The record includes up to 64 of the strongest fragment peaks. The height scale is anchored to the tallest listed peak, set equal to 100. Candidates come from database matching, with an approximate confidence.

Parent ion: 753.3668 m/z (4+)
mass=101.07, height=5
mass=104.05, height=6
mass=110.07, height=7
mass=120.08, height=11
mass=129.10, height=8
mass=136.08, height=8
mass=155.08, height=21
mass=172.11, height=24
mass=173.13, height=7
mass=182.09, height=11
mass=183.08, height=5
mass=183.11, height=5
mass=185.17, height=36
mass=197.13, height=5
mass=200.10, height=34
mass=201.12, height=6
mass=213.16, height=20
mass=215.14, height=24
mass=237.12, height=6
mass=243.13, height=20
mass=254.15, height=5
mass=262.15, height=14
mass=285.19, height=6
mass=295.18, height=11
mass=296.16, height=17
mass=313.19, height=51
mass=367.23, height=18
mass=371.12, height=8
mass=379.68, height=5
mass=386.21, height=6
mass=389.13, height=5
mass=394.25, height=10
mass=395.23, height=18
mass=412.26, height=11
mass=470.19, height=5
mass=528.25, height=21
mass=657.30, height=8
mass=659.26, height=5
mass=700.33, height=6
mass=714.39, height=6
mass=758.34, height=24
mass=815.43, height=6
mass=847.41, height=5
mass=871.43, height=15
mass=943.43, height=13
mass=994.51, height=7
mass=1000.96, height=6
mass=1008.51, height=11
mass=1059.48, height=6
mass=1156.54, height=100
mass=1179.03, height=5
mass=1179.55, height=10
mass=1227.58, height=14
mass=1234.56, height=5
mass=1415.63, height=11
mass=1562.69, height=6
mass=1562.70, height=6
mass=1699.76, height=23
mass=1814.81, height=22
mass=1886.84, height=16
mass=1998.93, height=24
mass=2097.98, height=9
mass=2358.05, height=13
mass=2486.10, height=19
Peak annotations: y2 +SR at 262.15, y4 +HE at 528.25, y5 +E at 657.30, y6 +T at 758.34, y6²⁺ at 379.68, y7 +L at 871.43, y9 +GM at 1059.48, y10 +P at 1156.54, y11 +A at 1227.58, y13 +GM at 1415.63, y14 +F at 1562.70, y15 +H at 1699.76, y16 +N[+0.9840] at 1814.81, y17²⁺ +A at 943.43, y18 +L at 1998.93, y19 +V at 2097.98, y22²⁺ +GSD at 1179.03, y23 +E at 2486.10, b2 +QA at 200.10, b3 +L at 313.19, b4 +V at 412.26, y23-H2O²⁺ at 1234.56, b2-H2O at 182.09, b2-NH3 at 183.08, b3-H2O at 295.18, b3-NH3 at 296.16, b4-H2O at 394.25, b4-NH3 at 395.23, b10-H2O at 994.51, a1 at 101.07, a2 at 172.11, a3 at 285.19, PG internal at 155.08, LV-CO internal at 185.17, LT-H2O internal at 197.13, LV internal at 213.16, LT internal at 215.14, IE internal at 243.13, EGSD internal at 389.13, imm. M at 104.05, imm. H at 110.07, imm. F at 120.08
Putative IDs: {"QALVIEGSDVLAN[+0.9840]HFGMAPGMLTEHESR": 0.95}
PTMs: deamidation on N13 | Elemental formula: C129H204N36O43S2 | Error: +1.9 ppm | Explained intensity: 81% | Backbone bonds with an ion: 20 of 27 | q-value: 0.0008 | From protein: Putative competence-damage inducible protein (cinA, P46323) | Location: 121-148 | Protein's organism: Bacillus subtilis | Observed mass: 3009.438 Da | Stretches of unproven order: Q1-A2, G7-D9, G16-M17, G20-M21, H25-E26, S27-R28

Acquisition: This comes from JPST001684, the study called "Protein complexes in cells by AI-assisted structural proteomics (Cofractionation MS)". Species sampled: Bacillus subtilis subsp. subtilis str. 168. Sample conditions: strain: 168. The protein sample was treated with trypsin for digestion. Instrument for these spectra: Q Exactive.